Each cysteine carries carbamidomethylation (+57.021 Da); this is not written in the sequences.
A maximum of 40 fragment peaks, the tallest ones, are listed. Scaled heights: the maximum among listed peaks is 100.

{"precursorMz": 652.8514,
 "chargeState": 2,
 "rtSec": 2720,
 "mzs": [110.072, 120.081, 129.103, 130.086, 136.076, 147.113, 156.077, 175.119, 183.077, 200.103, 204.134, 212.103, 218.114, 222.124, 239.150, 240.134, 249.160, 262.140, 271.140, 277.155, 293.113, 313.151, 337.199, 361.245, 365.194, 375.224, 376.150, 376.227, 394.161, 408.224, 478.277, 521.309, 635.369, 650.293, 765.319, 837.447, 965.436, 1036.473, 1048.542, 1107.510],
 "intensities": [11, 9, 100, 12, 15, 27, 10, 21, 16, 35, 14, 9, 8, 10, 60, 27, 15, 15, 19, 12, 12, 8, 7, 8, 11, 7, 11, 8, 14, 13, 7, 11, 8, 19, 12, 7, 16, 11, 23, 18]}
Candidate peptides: {"QKPNTSQLGFGK": 0.99}
Modifications: none
Precursor error: -0.2 ppm
Bonds covered: 6 of 11
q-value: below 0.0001
Protein: Probable branched-chain-amino-acid aminotransferase (ilvE, P63512)
Taxon: Staphylococcus aureus
Order not fixed by the main ion series: Q1-K2, P3-N4, T5-Q7, G9-F10
Assigned peaks: imm(F) (120.08) | y1-H2O (129.10) | y1-NH3 (130.09) | y1 (147.11) | y2 (204.13) | b2-H2O (239.15) | b2-NH3 (240.13) | PNT internal (313.15) | y4 (408.22) | y5 (521.31) | y8 (837.45) | y10 (1048.54)

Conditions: The origin of the sample is Staphylococcus aureus. Recorded for this sample: strain: SA191REV (sequence type 239); material: cells; medium: LB. Enzymatic digestion was performed using trypsin. Which instrument? Q Exactive HF.